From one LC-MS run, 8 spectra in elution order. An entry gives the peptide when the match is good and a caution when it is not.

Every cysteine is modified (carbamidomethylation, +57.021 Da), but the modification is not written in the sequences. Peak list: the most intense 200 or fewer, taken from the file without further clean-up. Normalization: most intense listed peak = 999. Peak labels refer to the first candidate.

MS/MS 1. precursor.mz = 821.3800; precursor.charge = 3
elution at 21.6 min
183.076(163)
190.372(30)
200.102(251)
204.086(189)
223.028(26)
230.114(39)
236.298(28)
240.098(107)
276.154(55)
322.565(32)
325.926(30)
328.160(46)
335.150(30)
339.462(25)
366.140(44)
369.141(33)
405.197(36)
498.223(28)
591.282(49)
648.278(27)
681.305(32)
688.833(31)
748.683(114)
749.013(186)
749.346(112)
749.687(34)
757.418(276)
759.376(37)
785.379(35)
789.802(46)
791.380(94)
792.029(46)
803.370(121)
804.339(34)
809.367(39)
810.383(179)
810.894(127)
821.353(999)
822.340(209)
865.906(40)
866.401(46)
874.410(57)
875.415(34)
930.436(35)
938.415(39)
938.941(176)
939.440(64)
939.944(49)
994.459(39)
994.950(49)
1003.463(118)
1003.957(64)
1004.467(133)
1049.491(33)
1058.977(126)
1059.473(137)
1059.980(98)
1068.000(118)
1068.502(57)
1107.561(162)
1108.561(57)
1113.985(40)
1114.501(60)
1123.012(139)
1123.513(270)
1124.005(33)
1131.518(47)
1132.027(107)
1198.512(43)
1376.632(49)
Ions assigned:
* 276.15 = y2
* 405.20 = y3
* 791.38 = y6
* 1376.63 = y11
* 688.83 = y11^2
* 810.38 = y14^2
* 874.41 = y15^2
* 938.94 = y16^2
* 1003.46 = y17^2
* 1131.52 = y19^2
* 200.10 = b2
* 328.16 = b3
* 865.91 = y15-NH3^2
* 930.44 = y16-NH3^2
* 994.46 = y17-H2O^2
* 1058.98 = y18-NH3^2
* 1123.01 = y19-NH3^2
* 183.08 = b2-NH3
* 866.40 = y15-NH3^2 isotope
* 939.44 = y16^2 isotope
* 939.94 = y16^2 2nd isotope
* 1003.96 = y17^2 isotope
* 1004.47 = y17^2 2nd isotope
* 1059.47 = y18-NH3^2 isotope
* 1059.98 = y18-NH3^2 2nd isotope
* 1123.51 = y19-NH3^2 isotope
* 1124.01 = y19-NH3^2 2nd isotope
* 1132.03 = y19^2 isotope
Best hit: AQQQEEQGSVNDVKEEEKEEK selected as M+1 (probable, 85%)

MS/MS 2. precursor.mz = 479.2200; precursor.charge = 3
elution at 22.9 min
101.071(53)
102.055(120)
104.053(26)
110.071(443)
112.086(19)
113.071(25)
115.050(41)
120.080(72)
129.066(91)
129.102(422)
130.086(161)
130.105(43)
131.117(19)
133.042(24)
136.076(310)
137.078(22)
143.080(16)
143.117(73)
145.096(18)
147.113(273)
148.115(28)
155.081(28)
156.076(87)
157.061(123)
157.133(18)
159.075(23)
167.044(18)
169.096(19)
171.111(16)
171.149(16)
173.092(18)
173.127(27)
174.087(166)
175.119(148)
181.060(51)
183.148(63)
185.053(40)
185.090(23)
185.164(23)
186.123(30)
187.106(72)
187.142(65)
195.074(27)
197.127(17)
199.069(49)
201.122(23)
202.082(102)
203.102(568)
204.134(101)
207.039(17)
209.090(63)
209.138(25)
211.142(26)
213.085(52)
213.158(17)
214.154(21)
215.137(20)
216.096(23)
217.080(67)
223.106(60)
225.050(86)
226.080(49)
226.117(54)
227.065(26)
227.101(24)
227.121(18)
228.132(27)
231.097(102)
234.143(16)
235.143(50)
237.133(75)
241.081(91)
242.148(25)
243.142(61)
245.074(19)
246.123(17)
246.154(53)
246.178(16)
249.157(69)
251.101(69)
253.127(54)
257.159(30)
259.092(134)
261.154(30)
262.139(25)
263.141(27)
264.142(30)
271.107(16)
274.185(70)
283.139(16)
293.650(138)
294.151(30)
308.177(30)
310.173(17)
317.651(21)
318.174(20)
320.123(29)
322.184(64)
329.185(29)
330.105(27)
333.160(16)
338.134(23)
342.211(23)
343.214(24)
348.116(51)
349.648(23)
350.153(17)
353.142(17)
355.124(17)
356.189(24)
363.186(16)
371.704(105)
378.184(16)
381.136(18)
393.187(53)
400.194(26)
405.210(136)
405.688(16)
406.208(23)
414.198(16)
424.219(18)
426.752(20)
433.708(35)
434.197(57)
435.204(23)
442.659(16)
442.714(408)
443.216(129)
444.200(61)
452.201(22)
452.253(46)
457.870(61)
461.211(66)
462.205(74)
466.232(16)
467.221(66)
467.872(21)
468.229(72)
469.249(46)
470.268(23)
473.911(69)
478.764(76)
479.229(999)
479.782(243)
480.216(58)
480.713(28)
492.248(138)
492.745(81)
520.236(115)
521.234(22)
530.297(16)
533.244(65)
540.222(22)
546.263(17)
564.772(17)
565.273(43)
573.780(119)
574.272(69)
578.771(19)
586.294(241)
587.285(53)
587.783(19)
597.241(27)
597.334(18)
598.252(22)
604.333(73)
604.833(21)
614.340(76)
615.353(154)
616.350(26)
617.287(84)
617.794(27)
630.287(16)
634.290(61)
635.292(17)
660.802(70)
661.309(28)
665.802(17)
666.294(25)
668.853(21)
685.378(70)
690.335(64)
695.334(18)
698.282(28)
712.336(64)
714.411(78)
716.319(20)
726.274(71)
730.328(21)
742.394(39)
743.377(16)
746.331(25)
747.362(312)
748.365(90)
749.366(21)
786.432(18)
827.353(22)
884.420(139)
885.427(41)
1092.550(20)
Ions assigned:
* 147.11 = y1
* 204.13 = y2
* 318.17 = y3
* 405.21 = y4
* 520.24 = y5
* 690.34 = y7
* 747.36 = y8
* 884.42 = y9
* 442.71 = y9^2
* 492.25 = y10^2
* 573.78 = y11^2
* 129.10 = y1-H2O
* 130.09 = y1-NH3
* 186.12 = y2-H2O
* 187.11 = y2-NH3
* 730.33 = y8-NH3
* 433.71 = y9-H2O^2
* 434.20 = y9-NH3^2
* 564.77 = y11-H2O^2
* 185.05 = b2-H2O
* 228.13 = internal GGL
* 320.12 = internal SSY-H2O
* 338.13 = internal SSY
* 400.19 = internal YVH
* 110.07 = Imm-H
* 136.08 = Imm-Y
* 130.11 = y1-H2O isotope
* 137.08 = Imm-Y isotope
* 148.12 = y1 isotope
* 443.22 = y9^2 isotope
* 748.37 = y8 isotope
* 749.37 = y8 2nd isotope
* 885.43 = y9 isotope
Best hit: N[Deamidated]SSYVHGGLDSNGK (probable, 85%) or NSSYVHGGLDSNGK selected as M+1 (outside chance, 10%)
The 1 Da shift has two readings: isotope or deamidation.

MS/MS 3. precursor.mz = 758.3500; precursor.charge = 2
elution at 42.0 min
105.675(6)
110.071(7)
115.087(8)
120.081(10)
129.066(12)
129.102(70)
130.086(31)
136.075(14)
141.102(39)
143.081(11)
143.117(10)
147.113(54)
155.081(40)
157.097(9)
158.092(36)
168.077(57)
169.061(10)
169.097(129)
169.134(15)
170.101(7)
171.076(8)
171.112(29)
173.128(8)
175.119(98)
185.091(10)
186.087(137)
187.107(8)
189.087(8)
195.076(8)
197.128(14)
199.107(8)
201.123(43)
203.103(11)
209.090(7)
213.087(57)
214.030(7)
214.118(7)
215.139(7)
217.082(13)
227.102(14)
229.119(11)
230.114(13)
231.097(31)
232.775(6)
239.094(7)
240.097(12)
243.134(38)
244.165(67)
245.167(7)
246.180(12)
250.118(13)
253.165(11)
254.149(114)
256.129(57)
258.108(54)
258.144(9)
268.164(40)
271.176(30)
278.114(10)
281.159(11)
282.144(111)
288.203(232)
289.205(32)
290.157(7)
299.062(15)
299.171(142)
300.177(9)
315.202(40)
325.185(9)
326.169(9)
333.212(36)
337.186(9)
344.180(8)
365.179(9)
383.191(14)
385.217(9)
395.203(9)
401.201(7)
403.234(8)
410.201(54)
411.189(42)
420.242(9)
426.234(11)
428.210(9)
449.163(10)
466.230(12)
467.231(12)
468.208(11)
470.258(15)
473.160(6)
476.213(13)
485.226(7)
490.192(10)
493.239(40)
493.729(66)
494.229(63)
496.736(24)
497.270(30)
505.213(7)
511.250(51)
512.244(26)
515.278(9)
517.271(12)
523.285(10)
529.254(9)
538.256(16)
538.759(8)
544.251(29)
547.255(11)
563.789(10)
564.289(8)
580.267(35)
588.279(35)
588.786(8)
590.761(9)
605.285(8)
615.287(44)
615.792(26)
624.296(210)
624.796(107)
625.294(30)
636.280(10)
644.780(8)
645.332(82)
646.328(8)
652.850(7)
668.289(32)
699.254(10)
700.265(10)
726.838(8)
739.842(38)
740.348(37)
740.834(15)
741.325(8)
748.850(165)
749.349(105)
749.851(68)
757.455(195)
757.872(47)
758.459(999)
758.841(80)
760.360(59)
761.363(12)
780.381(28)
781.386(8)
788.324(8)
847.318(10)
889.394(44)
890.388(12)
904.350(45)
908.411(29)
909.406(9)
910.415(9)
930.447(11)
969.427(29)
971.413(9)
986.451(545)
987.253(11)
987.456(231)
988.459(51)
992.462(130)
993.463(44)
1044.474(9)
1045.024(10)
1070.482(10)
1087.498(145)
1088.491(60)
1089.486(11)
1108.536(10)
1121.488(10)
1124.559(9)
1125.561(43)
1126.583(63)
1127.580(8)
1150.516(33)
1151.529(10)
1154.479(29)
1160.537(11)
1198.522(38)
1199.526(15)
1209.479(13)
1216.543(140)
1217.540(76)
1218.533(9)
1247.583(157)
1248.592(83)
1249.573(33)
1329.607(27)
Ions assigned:
* 175.12 = y1
* 288.20 = y2
* 403.23 = y3
* 517.27 = y4
* 645.33 = y5
* 760.36 = y6
* 889.39 = y7
* 986.45 = y8
* 493.73 = y8^2
* 1087.50 = y9
* 544.25 = y9^2
* 1216.54 = y10
* 186.09 = b2
* 299.17 = b3
* 428.21 = b4
* 529.25 = b5
* 385.22 = y3-H2O
* 969.43 = y8-NH3
* 1070.48 = y9-NH3
* 1198.52 = y10-H2O
* 168.08 = b2-H2O
* 169.06 = b2-NH3
* 281.16 = b3-H2O
* 282.14 = b3-NH3
* 410.20 = b4-H2O
* 411.19 = b4-NH3
* 511.25 = b5-H2O
* 158.09 = a2
* 271.18 = a3
* 748.85 = precursor-H2O^2
* 143.12 = internal GI-CO
* 171.11 = internal GI
* 199.11 = internal TP
* 201.12 = internal DL-CO
* 203.10 = internal ET-CO
* 209.09 = internal PE-H2O
* 213.09 = internal ET-H2O
* 215.14 = internal IE-CO
* 227.10 = internal PE
* 229.12 = internal DL
* 231.10 = internal ET
* 243.13 = internal IE
* 326.17 = internal IET-H2O
* 344.18 = internal IET
* 401.20 = internal GIET
* 473.16 = internal DQND
* 699.25 = internal PEDQND
* 289.21 = y2 isotope
* 300.18 = b3 isotope
* 494.23 = y8^2 isotope
* 749.35 = precursor-H2O^2 isotope
* 749.85 = precursor-H2O^2 2nd isotope
* 761.36 = y6 isotope
* 987.46 = y8 isotope
* 988.46 = y8 2nd isotope
* 1199.53 = y10-H2O isotope
* 1217.54 = y10 isotope
Best hit: QGIETPEDQNDLR selected as M+1 (probable, 90%)

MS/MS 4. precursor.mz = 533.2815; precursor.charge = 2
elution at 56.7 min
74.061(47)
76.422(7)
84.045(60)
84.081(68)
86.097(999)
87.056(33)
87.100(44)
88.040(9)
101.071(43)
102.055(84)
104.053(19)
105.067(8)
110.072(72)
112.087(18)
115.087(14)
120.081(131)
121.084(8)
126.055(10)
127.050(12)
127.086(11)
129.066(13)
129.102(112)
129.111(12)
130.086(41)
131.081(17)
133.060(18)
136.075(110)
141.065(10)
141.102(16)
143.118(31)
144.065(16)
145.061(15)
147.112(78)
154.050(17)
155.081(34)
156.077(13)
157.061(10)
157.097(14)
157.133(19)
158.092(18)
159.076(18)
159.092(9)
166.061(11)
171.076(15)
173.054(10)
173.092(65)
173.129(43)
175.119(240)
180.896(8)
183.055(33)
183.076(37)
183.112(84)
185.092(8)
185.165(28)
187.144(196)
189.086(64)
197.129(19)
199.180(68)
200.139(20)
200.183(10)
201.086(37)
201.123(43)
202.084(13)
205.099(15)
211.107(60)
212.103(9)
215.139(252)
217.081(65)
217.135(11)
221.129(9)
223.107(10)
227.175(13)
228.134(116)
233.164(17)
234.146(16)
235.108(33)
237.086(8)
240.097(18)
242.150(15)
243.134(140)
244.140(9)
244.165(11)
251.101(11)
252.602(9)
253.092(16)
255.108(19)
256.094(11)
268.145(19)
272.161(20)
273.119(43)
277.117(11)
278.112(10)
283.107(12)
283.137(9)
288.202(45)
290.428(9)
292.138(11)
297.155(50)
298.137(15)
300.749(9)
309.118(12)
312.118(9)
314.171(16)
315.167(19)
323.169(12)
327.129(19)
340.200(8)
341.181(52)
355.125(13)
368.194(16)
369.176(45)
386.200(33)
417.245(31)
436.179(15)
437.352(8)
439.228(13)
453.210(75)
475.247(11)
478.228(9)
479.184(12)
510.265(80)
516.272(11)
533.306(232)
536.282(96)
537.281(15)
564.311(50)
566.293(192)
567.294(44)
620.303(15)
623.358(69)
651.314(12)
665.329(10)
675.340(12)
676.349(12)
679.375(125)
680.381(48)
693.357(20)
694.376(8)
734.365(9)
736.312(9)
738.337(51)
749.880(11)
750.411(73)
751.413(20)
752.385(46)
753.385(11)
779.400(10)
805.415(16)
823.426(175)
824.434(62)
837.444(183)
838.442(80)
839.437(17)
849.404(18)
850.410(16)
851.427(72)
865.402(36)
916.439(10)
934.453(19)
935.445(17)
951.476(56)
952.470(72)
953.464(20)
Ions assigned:
* 175.12 = y1
* 453.21 = y3
* 566.29 = y4
* 679.38 = y5
* 750.41 = y6
* 837.44 = y7
* 951.48 = y8
* 228.13 = b2
* 315.17 = b3
* 386.20 = b4
* 158.09 = y1-NH3
* 273.12 = y2-NH3
* 436.18 = y3-NH3
* 934.45 = y8-NH3
* 211.11 = b2-NH3
* 297.16 = b3-H2O
* 298.14 = b3-NH3
* 368.19 = b4-H2O
* 369.18 = b4-NH3
* 200.14 = a2
* 131.08 = internal SA-CO
* 141.07 = internal SA-H2O
* 159.08 = internal SA
* 199.18 = internal II-CO
* 227.18 = internal II
* 272.16 = internal SAI
* 86.10 = Imm-L/I
* 87.06 = Imm-N
* 88.04 = Imm-D
* 112.09 = Imm-R-NH3
* 136.08 = Imm-Y
* 87.10 = Imm-L/I isotope
* 200.18 = internal II-CO isotope
* 567.29 = y4 isotope
* 680.38 = y5 isotope
* 751.41 = y6 isotope
* 838.44 = y7 isotope
Best hit: LNSAIIYDR selected as M+1 (probable, 85%) or LN[Deamidated]SAIIYDR (outside chance, 5%)
The 1 Da shift has two readings: isotope or deamidation.

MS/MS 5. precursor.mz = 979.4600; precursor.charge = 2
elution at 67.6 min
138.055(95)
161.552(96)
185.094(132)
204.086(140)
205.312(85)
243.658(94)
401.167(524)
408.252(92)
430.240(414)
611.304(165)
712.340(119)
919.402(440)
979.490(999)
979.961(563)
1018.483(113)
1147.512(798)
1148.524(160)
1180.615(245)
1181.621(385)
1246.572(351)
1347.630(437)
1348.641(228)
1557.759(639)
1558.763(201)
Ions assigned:
* 430.24 = y4
* 919.40 = y8
* 1018.48 = y9
* 1147.51 = y10
* 1246.57 = y11
* 1347.63 = y12
* 1557.76 = y14
* 185.09 = b2
* 401.17 = b4
* 611.30 = b6
* 712.34 = b7
* 1148.52 = y10 isotope
* 1348.64 = y12 isotope
* 1558.76 = y14 isotope
Best hit: PSESPITVEVNCTNPGTR (probable, 90%)

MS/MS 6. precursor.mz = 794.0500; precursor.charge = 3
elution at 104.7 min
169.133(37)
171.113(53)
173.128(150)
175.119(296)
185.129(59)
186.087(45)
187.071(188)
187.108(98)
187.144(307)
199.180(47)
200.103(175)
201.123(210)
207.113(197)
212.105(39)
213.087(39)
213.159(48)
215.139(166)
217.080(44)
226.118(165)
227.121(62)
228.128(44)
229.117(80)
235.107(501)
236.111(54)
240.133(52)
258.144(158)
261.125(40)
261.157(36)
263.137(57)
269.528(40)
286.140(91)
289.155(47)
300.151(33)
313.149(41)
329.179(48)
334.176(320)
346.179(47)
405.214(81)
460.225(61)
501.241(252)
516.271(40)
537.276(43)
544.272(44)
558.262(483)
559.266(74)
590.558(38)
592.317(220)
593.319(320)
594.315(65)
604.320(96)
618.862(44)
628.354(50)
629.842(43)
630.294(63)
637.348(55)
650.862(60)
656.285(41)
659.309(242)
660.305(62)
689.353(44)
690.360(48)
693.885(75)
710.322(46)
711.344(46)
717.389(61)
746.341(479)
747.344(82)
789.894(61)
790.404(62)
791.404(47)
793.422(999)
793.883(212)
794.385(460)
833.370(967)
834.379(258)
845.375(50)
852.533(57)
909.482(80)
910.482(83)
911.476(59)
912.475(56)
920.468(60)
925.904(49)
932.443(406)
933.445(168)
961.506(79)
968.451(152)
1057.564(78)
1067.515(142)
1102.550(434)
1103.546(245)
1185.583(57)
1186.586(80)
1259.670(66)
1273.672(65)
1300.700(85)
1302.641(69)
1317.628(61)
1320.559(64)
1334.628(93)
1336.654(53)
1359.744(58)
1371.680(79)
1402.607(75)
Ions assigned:
* 175.12 = y1
* 501.24 = y5
* 558.26 = y6
* 659.31 = y7
* 746.34 = y8
* 833.37 = y9
* 932.44 = y10
* 1102.55 = y12
* 235.11 = b2
* 334.18 = b3
* 405.21 = b4
* 1334.63 = b14
* 207.11 = a2
* 171.11 = internal VA
* 173.13 = internal TV-CO
* 187.07 = internal EG
* 187.11 = internal VS
* 201.12 = internal TV
* 212.11 = internal GPG
* 213.16 = internal LV
* 240.13 = internal VAS-H2O
* 258.14 = internal VAS
* 286.14 = internal EGV
* 313.15 = internal TGPG
* 329.18 = internal GVAT
* 236.11 = b2 isotope
* 559.27 = y6 isotope
* 747.34 = y8 isotope
* 834.38 = y9 isotope
* 933.45 = y10 isotope
* 1103.55 = y12 isotope
Best hit: SFVASNDEGVATVGLVSSTGPGGDR selected as M+1 (favoured, 70%) or SFVASN[Deamidated]DEGVATVGLVSSTGPGGDR (outside chance, 20%)
The 1 Da shift has two readings: isotope or deamidation.

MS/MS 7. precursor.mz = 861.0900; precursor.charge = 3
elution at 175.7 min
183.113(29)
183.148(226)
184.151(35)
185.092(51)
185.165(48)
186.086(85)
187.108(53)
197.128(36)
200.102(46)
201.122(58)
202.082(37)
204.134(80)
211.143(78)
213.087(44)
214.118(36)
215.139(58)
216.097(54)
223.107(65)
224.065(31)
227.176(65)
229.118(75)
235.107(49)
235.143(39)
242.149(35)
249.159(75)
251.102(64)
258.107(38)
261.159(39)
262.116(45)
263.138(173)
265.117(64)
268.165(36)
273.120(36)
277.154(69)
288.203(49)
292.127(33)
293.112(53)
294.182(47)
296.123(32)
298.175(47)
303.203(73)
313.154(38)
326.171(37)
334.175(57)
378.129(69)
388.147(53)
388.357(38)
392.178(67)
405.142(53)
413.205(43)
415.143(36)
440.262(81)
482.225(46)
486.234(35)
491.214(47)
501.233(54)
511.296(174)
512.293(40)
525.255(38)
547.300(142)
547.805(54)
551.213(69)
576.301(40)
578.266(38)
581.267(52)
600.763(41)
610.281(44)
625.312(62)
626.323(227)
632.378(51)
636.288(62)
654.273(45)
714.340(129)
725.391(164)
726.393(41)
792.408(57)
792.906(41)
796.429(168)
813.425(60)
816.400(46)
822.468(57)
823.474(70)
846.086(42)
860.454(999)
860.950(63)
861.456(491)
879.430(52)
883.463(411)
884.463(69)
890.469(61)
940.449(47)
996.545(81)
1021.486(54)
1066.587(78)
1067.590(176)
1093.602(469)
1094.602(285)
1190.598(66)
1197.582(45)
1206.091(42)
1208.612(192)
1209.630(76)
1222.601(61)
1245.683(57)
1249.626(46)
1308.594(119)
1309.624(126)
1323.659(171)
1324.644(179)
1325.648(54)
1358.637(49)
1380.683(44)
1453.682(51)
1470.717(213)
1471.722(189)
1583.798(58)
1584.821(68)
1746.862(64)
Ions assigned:
* 204.13 = y2
* 303.20 = y3
* 440.26 = y4
* 511.30 = y5
* 626.32 = y6
* 725.39 = y7
* 796.43 = y8
* 883.46 = y9
* 996.55 = y10
* 1093.60 = y11
* 547.30 = y11^2
* 1208.61 = y12
* 1323.66 = y13
* 1470.72 = y14
* 1583.80 = y15
* 792.41 = y15^2
* 1746.86 = y16
* 334.18 = b3
* 187.11 = y2-NH3
* 1453.68 = y14-NH3
* 273.12 = internal SNA
* 298.18 = internal PLS
* 326.17 = internal DPL
* 378.13 = internal FDD
* 388.15 = internal SNAD
* 392.18 = internal DIY
* 491.21 = internal LFDD
* 547.81 = y11^2 isotope
* 726.39 = y7 isotope
* 792.91 = y15^2 isotope
* 884.46 = y9 isotope
* 1094.60 = y11 isotope
* 1471.72 = y14 isotope
Best hit: AVYSNADIYLFDDPLSAVDAHVGK selected as M+1 (favoured, 65%) or AVYSN[Deamidated]ADIYLFDDPLSAVDAHVGK (outside chance, 25%)
The 1 Da shift has two readings: isotope or deamidation.

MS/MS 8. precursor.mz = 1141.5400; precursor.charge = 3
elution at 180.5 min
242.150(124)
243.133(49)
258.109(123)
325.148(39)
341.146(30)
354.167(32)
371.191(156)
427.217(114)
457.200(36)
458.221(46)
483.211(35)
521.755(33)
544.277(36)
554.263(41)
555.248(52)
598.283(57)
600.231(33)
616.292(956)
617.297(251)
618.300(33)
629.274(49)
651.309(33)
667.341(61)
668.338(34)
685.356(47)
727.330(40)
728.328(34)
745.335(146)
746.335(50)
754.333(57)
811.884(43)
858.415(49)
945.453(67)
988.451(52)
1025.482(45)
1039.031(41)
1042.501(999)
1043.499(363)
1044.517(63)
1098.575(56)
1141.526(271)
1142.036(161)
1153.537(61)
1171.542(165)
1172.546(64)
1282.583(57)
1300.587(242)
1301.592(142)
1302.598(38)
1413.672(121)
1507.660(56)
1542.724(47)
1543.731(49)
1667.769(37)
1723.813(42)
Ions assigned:
* 616.29 = y5
* 745.34 = y6
* 858.42 = y7
* 945.45 = y8
* 1042.50 = y9
* 521.76 = y9^2
* 1171.54 = y10
* 1300.59 = y11
* 1413.67 = y12
* 1542.72 = y13
* 458.22 = b4
* 685.36 = b6
* 988.45 = b9
* 598.28 = y5-H2O
* 727.33 = y6-H2O
* 1025.48 = y9-NH3
* 1153.54 = y10-H2O
* 1282.58 = y11-H2O
* 554.26 = b5-H2O
* 555.25 = b5-NH3
* 667.34 = b6-H2O
* 1507.66 = b14-H2O
* 242.15 = internal LQ
* 243.13 = internal EI
* 258.11 = internal QE
* 341.15 = internal PEN
* 371.19 = internal LQE
* 427.22 = internal EPSL
* 457.20 = internal NNLD
* 617.30 = y5 isotope
* 618.30 = y5 2nd isotope
* 728.33 = y6-H2O isotope
* 746.34 = y6 isotope
* 1043.50 = y9 isotope
* 1172.55 = y10 isotope
* 1301.59 = y11 isotope
* 1302.60 = y11 2nd isotope
* 1543.73 = y13 isotope
Best hit: ETINNLDTSSSDFTILQEIEEPSLEPENEK selected as M+1 (probable, 85%)

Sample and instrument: The analysed material came from Homo sapiens. Digestion: trypsin. Fragment ions were generated by HCD.